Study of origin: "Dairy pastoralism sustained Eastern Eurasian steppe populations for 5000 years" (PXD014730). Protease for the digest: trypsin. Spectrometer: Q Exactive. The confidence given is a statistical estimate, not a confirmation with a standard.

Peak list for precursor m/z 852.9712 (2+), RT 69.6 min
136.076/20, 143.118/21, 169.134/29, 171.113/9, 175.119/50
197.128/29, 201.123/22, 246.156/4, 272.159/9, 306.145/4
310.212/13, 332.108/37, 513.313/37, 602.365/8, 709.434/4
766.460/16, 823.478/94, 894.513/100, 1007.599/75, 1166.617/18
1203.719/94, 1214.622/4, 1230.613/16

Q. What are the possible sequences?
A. GLTDDPVLAGGPVPLGAR (0.99)

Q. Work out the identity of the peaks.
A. 143.118 [a2], 169.134 [PV-CO internal], 171.113 [b2], 175.119 [y1], 197.128 [PV internal], 246.156 [y2], 272.159 [b3], 310.212 [PVL internal], 332.108 [TDD internal], 513.313 [y5], 602.365 [y13++], 709.434 [y7], 766.460 [y8], 823.478 [y9], 894.513 [y10], 1007.599 [y11], 1203.719 [y13]

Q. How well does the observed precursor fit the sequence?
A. The expected m/z is 852.9676, making the error +4.2 ppm.

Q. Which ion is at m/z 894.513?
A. That's y10 at m/z 894.513, in other words the last 10 residues (AGGPVPLGAR), charge 1+.

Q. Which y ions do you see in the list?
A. y1, y2, y5, y7, y8, y9, y10, y11 and y13.